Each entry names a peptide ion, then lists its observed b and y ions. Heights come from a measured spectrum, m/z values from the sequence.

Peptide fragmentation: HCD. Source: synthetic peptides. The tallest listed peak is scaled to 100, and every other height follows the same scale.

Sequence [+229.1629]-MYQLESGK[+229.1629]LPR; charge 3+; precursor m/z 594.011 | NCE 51
175.1190|64.01 y1
272.1717|47.00 y2
361.2107|100.00 b1
385.2558|9.00 y3
443.7872|5.00 y6^2
524.2740|68.99 b2
652.3326|62.01 b3
765.4167|11.00 b4
886.5671|10.00 y6
894.4592|9.00 b5
981.4913|4.00 b6
1015.6097|5.00 y7
1038.5127|4.00 b7
1128.6938|6.00 y8

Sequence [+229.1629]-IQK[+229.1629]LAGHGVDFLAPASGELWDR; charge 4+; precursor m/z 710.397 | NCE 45
175.1190|35.01 y1
290.1459|4.00 y2
343.2543|7.00 b1
402.9290|20.00 b7^3
414.7890|13.00 b3^2
421.9361|36.01 b8^3
454.9589|4.00 b9^3
471.3311|18.01 b4^2
476.2252|5.00 y3
493.3012|58.98 b10^3
506.8496|34.01 b5^2
535.3604|100.00 b6^2
542.3240|1.00 b11^3
589.3093|11.00 y4
603.8898|18.99 b7^2
632.4005|25.00 b8^2
681.9348|6.00 b9^2
718.3519|2.00 y5
739.4482|47.00 b10^2
775.3734|7.00 y6
812.9824|4.00 b11^2
828.5707|4.00 b3
862.4053|23.00 y7
933.4424|20.00 y8
941.6548|3.00 b4
1012.6919|3.00 b5
1030.4952|32.01 y9
1069.7134|3.00 b6
1101.5323|9.00 y10
1214.6165|2.00 y11

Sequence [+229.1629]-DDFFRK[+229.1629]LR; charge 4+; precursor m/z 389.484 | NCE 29
175.1190|5.00 y1
316.8817|2.00 y5^3
323.2341|5.00 y3^2
345.1971|9.00 b1
365.9045|100.00 y6^3
404.2468|21.00 y7^3
423.2448|2.00 b6^3
460.2241|27.00 b2
460.9395|3.00 b7^3
607.2925|2.00 b3

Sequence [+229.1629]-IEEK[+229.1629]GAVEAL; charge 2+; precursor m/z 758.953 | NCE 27
132.1019|1.00 y1
203.1390|1.00 y2
332.1816|1.00 y3
343.2543|13.00 b1
472.2969|9.00 b2
508.3130|3.00 b5^2
543.8316|13.00 b6^2
593.3658|50.98 b7^2
601.3395|6.00 b3
657.8871|100.00 b8^2
693.4056|75.98 b9^2
916.5665|3.00 y7
1045.6091|3.00 y8
1174.6517|4.00 y9
1185.7244|1.00 b7

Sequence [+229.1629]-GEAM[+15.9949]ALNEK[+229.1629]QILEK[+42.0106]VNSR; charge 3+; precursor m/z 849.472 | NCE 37
175.1190|89.99 y1
262.1510|30.00 y2
287.1917|40.99 b1
376.1939|49.00 y3
416.2343|100.00 b2
475.2623|36.01 y4
487.2714|60.01 b3
634.3068|15.00 b4
645.3679|77.00 y5
705.3439|15.00 b5
709.8893|8.00 b9^2
743.4512|54.00 y10^2
773.9186|14.00 b10^2
774.4105|66.02 y6
807.9725|14.00 y11^2
830.4606|13.00 b11^2
864.9939|11.00 y12^2
887.4945|58.98 y7
921.5359|14.00 y13^2
932.4709|5.00 b7
957.0545|36.01 y14^2
1000.5786|37.01 y8
1086.1110|7.00 b15^2
1128.6372|42.99 y9

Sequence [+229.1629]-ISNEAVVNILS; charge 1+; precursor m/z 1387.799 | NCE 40
343.2543|37.99 b1
430.2863|22.00 b2
544.3292|26.00 b3
673.3718|100.00 b4
744.4089|79.98 b5
843.4774|31.01 b6
942.5458|9.00 b7
1056.5887|6.00 b8

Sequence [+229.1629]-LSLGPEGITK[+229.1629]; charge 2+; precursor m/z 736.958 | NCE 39
343.2543|95.02 b1
376.2757|58.98 y1
430.2863|100.00 b2
437.2658|3.00 y6^2
465.7765|1.00 y7^2
477.3234|58.01 y2
543.3704|37.01 b3
590.4075|8.00 y3
600.3918|32.01 b4
647.4290|29.00 y4
697.4446|1.00 b5
776.4716|4.00 y5
826.4872|12.00 b6
873.5243|24.00 y6
883.5087|14.00 b7
930.5458|33.01 y7
996.5927|8.00 b8
1043.6299|8.00 y8
1097.6404|3.00 b9
1130.6619|15.00 y9

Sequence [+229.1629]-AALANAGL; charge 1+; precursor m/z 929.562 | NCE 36
260.1605|2.00 y3
301.2073|35.01 b1
372.2444|73.00 b2
374.2034|1.00 y4
445.2405|1.00 y5
485.3285|100.00 b3
556.3656|87.01 b4
558.3246|3.00 y6
629.3617|2.00 y7
670.4086|81.01 b5
741.4457|62.01 b6
798.4671|27.00 b7

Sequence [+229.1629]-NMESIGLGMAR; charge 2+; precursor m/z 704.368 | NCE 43
175.1190|100.00 y1
246.1561|12.00 y2
344.2131|74.02 b1
377.1966|4.00 y3
434.2180|14.00 y4
475.2536|28.00 b2
547.3021|4.00 y5
604.2962|56.01 b3
691.3282|64.01 b4
717.4076|9.00 y7
804.4396|47.00 y8
861.4338|52.98 b6
933.4822|10.00 y9
974.5178|9.00 b7
1031.5393|18.99 b8
1064.5227|13.00 y10

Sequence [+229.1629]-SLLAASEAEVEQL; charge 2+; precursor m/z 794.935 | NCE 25
132.1019|6.82 y1
260.1605|50.00 y2
389.2031|19.33 y3
430.2863|5.68 b2
488.2715|7.96 y4
543.3704|13.64 b3
614.4075|25.00 b4
617.3141|2.27 y5
685.4446|40.93 b5
772.4766|23.86 b6
901.5192|46.59 b7
972.5563|40.93 b8
1101.5989|100.00 b9
1200.6674|67.04 b10
1329.7100|50.00 b11

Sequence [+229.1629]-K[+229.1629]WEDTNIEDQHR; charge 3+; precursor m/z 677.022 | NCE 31
175.1190|42.85 y1
440.2365|71.44 y3
451.7787|14.28 b3^2
509.2921|71.44 b4^2
616.8374|28.56 b6^2
673.3795|14.28 b7^2
737.9008|14.28 b8^2
795.4142|100.00 b9^2
859.4435|14.28 b10^2
927.9730|14.28 b11^2
1012.4807|28.56 y8

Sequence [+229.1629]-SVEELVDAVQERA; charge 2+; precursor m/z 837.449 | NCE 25
246.1561|15.00 y2
317.2022|13.00 b1
375.1987|3.00 y3
416.2707|13.00 b2
503.2572|5.00 y4
545.3132|22.00 b3
602.3256|5.00 y5
673.3628|100.00 y6
674.3558|49.00 b4
787.4399|17.00 b5
788.3897|11.00 y7
792.9252|20.00 b12^2
886.5083|13.00 b6
887.4581|12.00 y8
1000.5422|11.00 y9
1001.5353|66.02 b7
1072.5724|5.00 b8
1129.5848|8.00 y10
1171.6407|9.00 b9
1258.6273|8.00 y11
1357.6958|5.00 y12
1428.7419|4.00 b11

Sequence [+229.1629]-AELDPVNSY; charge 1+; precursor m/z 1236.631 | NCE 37
269.1132|1.00 y2
301.2073|18.99 b1
430.2499|56.01 b2
543.3340|16.00 b3
579.2773|2.00 y5
658.3609|100.00 b4
755.4137|8.00 b5
854.4821|4.00 b6
968.5250|2.00 b7